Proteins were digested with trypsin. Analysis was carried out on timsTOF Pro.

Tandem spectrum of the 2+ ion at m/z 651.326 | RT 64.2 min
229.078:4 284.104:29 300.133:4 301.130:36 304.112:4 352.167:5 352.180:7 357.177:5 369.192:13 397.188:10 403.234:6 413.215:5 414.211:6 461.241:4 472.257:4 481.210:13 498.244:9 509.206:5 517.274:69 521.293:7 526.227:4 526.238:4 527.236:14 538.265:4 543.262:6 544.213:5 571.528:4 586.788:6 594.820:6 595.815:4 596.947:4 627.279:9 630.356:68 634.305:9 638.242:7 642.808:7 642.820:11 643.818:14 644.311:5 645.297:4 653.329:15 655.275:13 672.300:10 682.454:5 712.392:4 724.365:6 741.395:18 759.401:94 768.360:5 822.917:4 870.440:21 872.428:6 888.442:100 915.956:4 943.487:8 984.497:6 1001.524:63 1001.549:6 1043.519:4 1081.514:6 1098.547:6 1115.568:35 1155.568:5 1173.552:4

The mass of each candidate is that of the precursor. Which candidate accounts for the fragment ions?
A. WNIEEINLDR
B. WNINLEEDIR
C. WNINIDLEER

Candidate A. Series b and y, matched ions: 11 for A, 6 for B and 5 for C.

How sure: 0.99
Annotated peaks:
284.104	b2-NH3
301.130	b2
357.177	internal-NIE
397.188	b3-NH3
403.234	y3
414.211	b3
517.274	y4
526.227	b4-NH3
543.262	b4
630.356	y5
642.820	parent-NH3++
655.275	b5-NH3
672.300	b5
741.395	y6-H2O
759.401	y6
768.360	b6-NH3
870.440	y7-H2O
888.442	y7
984.497	y8-NH3
1001.524	y8
1098.547	y9-NH3
1115.568	y9